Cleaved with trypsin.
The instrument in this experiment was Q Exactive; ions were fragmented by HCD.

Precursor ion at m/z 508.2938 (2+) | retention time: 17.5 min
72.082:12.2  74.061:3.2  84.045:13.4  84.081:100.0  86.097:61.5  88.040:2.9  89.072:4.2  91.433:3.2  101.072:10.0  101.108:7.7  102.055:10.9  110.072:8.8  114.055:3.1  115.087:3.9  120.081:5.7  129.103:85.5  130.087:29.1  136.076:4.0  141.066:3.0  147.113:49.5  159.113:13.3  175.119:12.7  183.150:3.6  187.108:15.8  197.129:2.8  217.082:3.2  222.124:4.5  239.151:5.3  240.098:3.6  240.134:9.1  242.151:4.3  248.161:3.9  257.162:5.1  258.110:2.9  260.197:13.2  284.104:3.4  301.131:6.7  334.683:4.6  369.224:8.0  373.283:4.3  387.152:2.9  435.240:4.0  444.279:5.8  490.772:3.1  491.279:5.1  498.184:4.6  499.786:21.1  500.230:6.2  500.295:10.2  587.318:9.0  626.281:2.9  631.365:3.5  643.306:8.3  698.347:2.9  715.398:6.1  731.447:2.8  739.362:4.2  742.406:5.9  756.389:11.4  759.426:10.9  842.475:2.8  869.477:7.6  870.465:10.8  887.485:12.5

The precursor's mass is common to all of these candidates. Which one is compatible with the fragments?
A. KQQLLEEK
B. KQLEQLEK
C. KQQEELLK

Option: C; peptide: KQQEELLK.

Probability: 99%
Assignments:
- immonium E-H2O, 84.045
- immonium K-NH3, 84.081
- immonium L/I, 86.097
- immonium Q, 101.072
- a1, 101.108
- immonium E, 102.055
- y1-H2O, 129.103
- y1-NH3, 130.087
- y1, 147.113
- b2-H2O, 239.151
- internal QE-H2O, 240.098
- b2-NH3, 240.134
- b2, 257.162
- internal QE, 258.110
- y2, 260.197
- y3, 373.283
- internal QEE, 387.152
- b7^2+, 435.240
- b5-NH3, 626.281
- y5, 631.365
- b5, 643.306
- b6-NH3, 739.362
- y6-NH3, 742.406
- b6, 756.389
- y6, 759.426
- b7, 869.477
- y7-NH3, 870.465
- y7, 887.485